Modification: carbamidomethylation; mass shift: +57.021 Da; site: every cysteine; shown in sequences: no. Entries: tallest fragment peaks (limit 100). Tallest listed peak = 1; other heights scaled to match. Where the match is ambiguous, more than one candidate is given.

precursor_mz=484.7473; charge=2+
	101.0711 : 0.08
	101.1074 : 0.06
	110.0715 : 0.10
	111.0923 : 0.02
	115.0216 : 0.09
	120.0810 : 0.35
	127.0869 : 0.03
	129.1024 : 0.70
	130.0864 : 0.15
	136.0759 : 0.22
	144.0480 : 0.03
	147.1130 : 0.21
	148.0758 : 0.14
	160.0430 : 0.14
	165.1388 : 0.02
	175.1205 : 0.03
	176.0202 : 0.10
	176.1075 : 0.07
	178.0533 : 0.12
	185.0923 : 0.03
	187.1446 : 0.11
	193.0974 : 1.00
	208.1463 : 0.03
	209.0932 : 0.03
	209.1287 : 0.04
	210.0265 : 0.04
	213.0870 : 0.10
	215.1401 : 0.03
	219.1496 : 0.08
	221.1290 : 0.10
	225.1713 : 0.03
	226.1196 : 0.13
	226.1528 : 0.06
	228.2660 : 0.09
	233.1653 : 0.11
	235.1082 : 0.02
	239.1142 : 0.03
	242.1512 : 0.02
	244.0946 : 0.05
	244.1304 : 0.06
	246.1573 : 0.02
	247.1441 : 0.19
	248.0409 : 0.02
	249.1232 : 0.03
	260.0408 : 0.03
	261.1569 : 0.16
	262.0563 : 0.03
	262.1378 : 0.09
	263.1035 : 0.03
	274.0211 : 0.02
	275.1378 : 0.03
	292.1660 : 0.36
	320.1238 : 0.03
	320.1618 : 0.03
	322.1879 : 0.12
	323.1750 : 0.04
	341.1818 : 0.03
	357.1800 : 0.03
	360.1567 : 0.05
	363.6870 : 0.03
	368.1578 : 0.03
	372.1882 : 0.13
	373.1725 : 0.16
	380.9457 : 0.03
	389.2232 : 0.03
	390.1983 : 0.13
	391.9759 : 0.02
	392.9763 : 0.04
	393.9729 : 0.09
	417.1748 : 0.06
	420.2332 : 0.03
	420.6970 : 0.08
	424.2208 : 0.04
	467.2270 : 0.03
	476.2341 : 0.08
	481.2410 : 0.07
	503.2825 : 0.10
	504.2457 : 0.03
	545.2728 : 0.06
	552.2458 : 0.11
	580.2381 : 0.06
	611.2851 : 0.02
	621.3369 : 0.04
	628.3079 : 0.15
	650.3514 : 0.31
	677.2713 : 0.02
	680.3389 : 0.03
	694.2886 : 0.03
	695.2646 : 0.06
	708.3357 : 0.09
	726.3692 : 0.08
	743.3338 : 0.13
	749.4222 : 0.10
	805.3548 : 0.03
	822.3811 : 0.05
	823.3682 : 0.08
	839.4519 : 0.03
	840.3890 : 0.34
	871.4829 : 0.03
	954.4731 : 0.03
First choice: KPDFGYNK
Confidence: very strong
Lower-ranked matches: none
Modifications: none
Molecular formula: C45H65N11O13
Error: +3.8 ppm
Matched intensity: 39%
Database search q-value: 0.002
Precursor neutral mass: 967.480 Da
Termini: one end was not made by the enzyme
Order not fixed by the main ion series: none
Fragment assignments: 101.1074 = a1, 120.0810 = immonium F, 129.1024 = y1-H2O, 130.0864 = y1-NH3, 136.0759 = immonium Y, 147.1130 = y1, 208.1463 = b2-H2O, 209.1287 = b2-NH3, 226.1528 = b2, 244.1304 = y2-NH3, 261.1569 = y2, 320.1238 = DFG internal, 323.1750 = b3-H2O, 341.1818 = b3, 360.1567 = PDF internal, 368.1578 = FGY internal, 417.1748 = PDFG internal, 420.6970 = y7++, 424.2208 = y3, 476.2341 = precursor-NH3++, 481.2410 = y4, 545.2728 = b5, 580.2381 = PDFGY internal, 611.2851 = y5-NH3, 628.3079 = y5, 680.3389 = a6, 694.2886 = PDFGYN internal, 708.3357 = b6, 743.3338 = y6, 805.3548 = b7-NH3, 822.3811 = b7, 823.3682 = y7-NH3, 840.3890 = y7

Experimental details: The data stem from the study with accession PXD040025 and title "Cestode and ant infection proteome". Sample from Temnothorax nylanderi. The proteins underwent trypsin digestion. Acquired on Q Exactive HF with HCD.